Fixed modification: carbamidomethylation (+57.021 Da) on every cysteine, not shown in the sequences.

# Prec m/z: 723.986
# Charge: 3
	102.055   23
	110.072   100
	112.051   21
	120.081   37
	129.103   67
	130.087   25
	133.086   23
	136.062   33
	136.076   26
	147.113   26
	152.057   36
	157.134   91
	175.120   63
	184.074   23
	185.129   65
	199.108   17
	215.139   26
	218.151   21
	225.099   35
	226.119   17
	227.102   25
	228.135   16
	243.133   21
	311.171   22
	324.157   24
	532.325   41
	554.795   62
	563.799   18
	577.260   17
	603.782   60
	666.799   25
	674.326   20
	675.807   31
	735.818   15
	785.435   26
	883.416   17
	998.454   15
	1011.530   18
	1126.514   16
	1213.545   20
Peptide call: ALLEGGLEDEES(+79.97)EDEGAKAK - tentative
Observed mass: 2168.936 Da
Annotation:
147.113 y1
218.151 y2
185.129 b2
129.103 y1-H2O
130.087 y1-NH3
157.134 a2
102.055 imm. E

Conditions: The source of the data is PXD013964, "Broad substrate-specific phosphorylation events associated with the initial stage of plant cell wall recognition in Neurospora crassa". Source species: Neurospora crassa. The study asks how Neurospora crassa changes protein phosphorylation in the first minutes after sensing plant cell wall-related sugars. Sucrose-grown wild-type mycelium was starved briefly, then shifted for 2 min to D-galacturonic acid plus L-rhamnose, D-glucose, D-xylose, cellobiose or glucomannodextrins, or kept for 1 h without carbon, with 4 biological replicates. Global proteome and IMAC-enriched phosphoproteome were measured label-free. Experimental condition: strain: FGSC 2489; genotype: wild type; medium: Vogel's salts, pre-grown on 2% sucrose; treatment: D-xylose; dose: 2 mM; time: 2 minute; extract: IMAC phosphopeptide enrichment. enzyme=trypsin. The instrument used was Q Exactive.